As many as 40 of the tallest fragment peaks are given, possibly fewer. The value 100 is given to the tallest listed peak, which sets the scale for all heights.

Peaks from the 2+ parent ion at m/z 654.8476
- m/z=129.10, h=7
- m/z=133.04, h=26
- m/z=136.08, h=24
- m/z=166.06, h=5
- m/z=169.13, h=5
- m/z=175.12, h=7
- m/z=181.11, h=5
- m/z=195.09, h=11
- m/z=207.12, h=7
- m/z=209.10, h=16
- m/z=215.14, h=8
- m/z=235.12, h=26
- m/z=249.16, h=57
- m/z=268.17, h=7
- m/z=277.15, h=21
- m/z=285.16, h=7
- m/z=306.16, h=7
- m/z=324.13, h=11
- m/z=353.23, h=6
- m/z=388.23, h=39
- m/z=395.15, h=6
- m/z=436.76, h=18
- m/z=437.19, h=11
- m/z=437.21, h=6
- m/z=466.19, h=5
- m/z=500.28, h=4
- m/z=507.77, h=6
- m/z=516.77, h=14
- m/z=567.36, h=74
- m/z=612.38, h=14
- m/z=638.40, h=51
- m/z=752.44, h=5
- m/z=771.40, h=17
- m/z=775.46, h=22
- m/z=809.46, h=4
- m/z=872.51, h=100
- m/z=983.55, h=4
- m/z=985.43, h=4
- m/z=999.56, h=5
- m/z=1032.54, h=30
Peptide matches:
- YIC[Carbamidomethyl]PHAPVRPV (0.99)
Elemental formula: C60H93N17O14S; Monoisotopic mass: 1307.6809 Da; Explained intensity: 83%; Bond coverage: 6 of 10; Protein: Acyl-protein thioesterase 1 (LYPLA1, O75608); Residues: 51-61; Species: Homo sapiens; Observed mass: 1307.681 Da; Residues the ladder does not order: Y1-I2, P7-R9, P10-V11
Peak labels:
m/z 215.14: y2+ +PV
m/z 567.36: y5+ +PVR
m/z 638.40: y6+ +A
m/z 775.46: y7+ +H
m/z 388.23: y7++
m/z 872.51: y8+ +P
m/z 436.76: y8++
m/z 1032.54: y9+ +C[Carbamidomethyl]
m/z 516.77: y9++
m/z 277.15: b2+ +YI
m/z 437.19: b3+ +C[Carbamidomethyl]
m/z 353.23: y3-H2O+
m/z 249.16: a2+
m/z 181.11: internal HA-CO
m/z 207.12: internal PH-CO
m/z 209.10: internal HA
m/z 235.12: internal PH
m/z 268.17: internal APV
m/z 306.16: internal PHA
m/z 395.15: internal C[Carbamidomethyl]PH
m/z 466.19: internal C[Carbamidomethyl]PHA
m/z 133.04: imm C(cam)
m/z 136.08: imm Y

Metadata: The sample was prepared from Homo sapiens. Fragmentation | HCD.